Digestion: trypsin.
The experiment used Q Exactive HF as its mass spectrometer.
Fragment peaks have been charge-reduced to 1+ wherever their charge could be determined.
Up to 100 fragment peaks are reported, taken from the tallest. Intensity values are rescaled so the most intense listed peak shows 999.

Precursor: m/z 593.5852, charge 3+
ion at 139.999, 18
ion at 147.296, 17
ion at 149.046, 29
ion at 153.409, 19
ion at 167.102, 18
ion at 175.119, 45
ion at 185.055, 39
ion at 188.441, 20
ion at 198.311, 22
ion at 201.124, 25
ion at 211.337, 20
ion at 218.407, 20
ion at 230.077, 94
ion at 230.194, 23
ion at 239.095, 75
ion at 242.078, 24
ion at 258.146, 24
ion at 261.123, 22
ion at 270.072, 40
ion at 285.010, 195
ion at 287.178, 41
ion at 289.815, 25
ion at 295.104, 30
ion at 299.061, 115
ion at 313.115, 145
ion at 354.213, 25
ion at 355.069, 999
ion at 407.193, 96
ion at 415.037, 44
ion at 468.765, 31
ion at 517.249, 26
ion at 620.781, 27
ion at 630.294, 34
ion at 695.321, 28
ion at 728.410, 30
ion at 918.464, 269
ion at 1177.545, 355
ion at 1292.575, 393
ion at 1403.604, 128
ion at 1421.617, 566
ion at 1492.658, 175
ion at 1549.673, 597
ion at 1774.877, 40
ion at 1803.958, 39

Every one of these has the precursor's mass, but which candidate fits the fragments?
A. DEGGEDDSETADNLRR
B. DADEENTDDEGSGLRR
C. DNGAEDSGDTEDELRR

Answer: C

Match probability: 99%
Assignments: 175.119 = y1; 230.077 = b2; 270.072 = b3-NH3; 287.178 = y4 2+; 517.249 = y8 2+; 918.464 = y7; 1177.545 = y10; 1292.575 = y11; 1403.604 = y12-H2O; 1421.617 = y12; 1492.658 = y13; 1549.673 = y14